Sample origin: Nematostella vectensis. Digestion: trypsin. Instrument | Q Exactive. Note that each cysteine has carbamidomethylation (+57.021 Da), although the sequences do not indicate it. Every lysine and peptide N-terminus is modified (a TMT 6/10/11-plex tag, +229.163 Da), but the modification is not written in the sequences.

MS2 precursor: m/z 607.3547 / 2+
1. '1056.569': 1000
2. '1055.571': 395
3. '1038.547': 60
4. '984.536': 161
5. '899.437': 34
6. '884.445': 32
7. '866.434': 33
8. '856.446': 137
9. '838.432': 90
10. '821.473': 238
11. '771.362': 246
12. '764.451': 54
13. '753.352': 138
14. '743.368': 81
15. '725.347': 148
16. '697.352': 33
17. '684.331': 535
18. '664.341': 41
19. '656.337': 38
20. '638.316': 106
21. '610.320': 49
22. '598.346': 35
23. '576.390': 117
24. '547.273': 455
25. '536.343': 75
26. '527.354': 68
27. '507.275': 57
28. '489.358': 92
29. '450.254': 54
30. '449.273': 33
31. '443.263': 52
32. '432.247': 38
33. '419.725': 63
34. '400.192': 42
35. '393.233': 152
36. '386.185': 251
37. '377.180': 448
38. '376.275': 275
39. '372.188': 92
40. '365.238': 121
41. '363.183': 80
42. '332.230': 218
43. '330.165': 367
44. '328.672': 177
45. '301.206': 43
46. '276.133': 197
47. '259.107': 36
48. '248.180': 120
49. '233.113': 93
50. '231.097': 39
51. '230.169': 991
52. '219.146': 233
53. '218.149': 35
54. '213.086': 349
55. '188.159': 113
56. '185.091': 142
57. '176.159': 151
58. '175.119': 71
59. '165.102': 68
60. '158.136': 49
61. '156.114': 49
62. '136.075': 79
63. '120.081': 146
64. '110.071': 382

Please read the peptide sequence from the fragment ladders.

Precursor m/z = 607.3547, charge = 2+, neutral mass = 1212.695 Da.

y series (read from the C-terminus; start 19.018, water plus a proton):
y1 376.275: +357.257 = K(+229.16)
y2 489.358: +113.083 = L/I
y3 576.390: +87.032 = S
y5 764.451: +188.061 = possibly G + M, or S + T (order not shown)
y6 821.473: +57.022 = G
Between the last y ion and the whole peptide (MH+): 392.23 = Y with the terminal +229.16

b ladder (N-terminus first), start = proton (1.007):
b1 393.233: +392.226 = Y with the terminal +229.16
b2 450.254: +57.021 = G
b3 507.275: +57.021 = G
b4 638.316: +131.041 = M
b5 725.347: +87.031 = S
b6 838.432: +113.085 = L/I
Remaining mass between the last b ion and MH+ - H2O: 357.26 = K(+229.16)

The peptide YGGMSLK is the match, with a theoretical mass of 1212.694 Da. The steps do not tell L from I, so the letters chosen there are not shown by the ladders.

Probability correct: 99%
Peak identities:
136.075  Y immonium
230.169  whole tag
365.238  a1
376.275  y1
393.233  b1
432.247  b2-H2O
450.254  b2
489.358  y2
507.275  b3
576.390  y3
598.346  parent-H2O(2+)
610.320  a4
638.316  b4
697.352  a5
725.347  b5
764.451  y5
821.473  y6
838.432  b6